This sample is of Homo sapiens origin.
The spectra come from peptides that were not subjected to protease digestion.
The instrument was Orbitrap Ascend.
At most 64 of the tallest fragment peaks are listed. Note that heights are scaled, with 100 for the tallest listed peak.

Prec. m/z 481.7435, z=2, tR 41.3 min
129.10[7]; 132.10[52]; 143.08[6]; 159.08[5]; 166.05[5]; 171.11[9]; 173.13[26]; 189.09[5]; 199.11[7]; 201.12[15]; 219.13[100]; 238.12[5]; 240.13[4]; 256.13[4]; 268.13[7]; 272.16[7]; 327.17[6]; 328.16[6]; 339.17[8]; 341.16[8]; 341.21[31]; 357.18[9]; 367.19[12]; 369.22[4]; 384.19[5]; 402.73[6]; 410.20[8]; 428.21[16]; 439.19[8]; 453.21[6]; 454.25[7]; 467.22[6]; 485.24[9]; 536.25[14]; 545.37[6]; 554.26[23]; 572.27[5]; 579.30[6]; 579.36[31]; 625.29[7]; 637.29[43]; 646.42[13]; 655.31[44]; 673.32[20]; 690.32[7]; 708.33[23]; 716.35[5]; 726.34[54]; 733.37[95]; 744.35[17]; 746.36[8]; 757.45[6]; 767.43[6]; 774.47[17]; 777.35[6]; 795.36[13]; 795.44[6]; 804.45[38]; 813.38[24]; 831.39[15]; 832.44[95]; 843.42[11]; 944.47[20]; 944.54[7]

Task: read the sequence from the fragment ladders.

Precursor m/z 481.7435 at 2+ works out to 961.472 Da neutral mass.

Here is the b series, read from the N-terminus and starting from a proton (1.007):
b2 199.11: +198.10 = a gap (could be P + T, in either order)
b4 357.18: +158.07 = a gap (could be A + S, or G + T, in either order)
b5 428.21: +71.03 = A
b6 485.24: +57.03 = G
b7 572.27: +87.03 = S
b8 673.32: +101.05 = T
b9 744.35: +71.03 = A
b10 831.39: +87.04 = S
MH+ less water exceeds the last b ion by 113.08, corresponding to L/I

What the steps support is <gap 198.10><gap 158.07>AGSTASL; they leave the rest open. L = Leu or Ile.

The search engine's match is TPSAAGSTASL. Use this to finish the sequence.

- TP: calculated 198.100, observed 198.10
- SA: calculated 158.069, observed 158.07
Calculated mass 961.472 Da; observed 961.472 Da.

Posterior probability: 99%
Ion assignments:
ion	m/z
y1	132.10
y2	219.13
b2	199.11
b4	357.18
b5	428.21
b6	485.24
b7	572.27
b8	673.32
b9	744.35
b10	831.39
y2-H2O	201.12
y3-H2O	272.16
y9-H2O	746.36
y10-H2O	843.42
b3-H2O	268.13
b4-H2O	339.17
b5-H2O	410.20
b6-H2O	467.22
b7-H2O	554.26
b8-H2O	655.31
b9-H2O	726.34
b10-H2O	813.38
a2	171.11
a9	716.35
internal-AA	143.08
internal-SA	159.08
internal-ST	189.09
internal-PSA-H2O	238.12
internal-PSA	256.13
internal-PSAA	327.17
internal-PSAAG	384.19